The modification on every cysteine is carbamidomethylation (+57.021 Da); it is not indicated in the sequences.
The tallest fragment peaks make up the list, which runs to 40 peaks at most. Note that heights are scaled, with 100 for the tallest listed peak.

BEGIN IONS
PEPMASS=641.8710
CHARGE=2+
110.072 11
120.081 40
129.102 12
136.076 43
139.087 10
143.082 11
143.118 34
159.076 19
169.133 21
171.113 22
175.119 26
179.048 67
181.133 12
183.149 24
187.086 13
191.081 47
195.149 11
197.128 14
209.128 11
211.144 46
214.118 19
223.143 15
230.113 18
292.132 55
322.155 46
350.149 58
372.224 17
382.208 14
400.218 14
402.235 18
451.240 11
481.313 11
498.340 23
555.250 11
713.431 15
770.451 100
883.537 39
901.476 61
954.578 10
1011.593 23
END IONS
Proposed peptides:
1. GLTGAIGNTPLIR (90%)
Modified residues: none
Elemental formula: C56H99N17O17
Error: -10.2 ppm
Share of listed intensity explained: 34%
Bond coverage: 8 of 12
Organism: Neurospora crassa
Precursor neutral mass: 1281.727 Da
Residues the ladder does not order: G1-L2, N8-T9, P10-I12
Annotated peaks:
175.119 → y1+
498.340 → y4+
713.431 → y6+
770.451 → y7+
883.537 → y8+
954.578 → y9+
1011.593 → y10+
171.113 → b2+
400.218 → b5+
481.313 → y4-NH3+
382.208 → b5-H2O+
143.118 → a2+
372.224 → a5+
230.113 → int TGA

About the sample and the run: The sample under study is from Neurospora crassa. Sample details: strain: FGSC 2489; genotype: wild type; medium: Vogel's salts, pre-grown on 2% sucrose; treatment: glucomannodextrins; dose: 2 mM; time: 2 minute. The proteins had been digested by trypsin. The measurements were made on Q Exactive.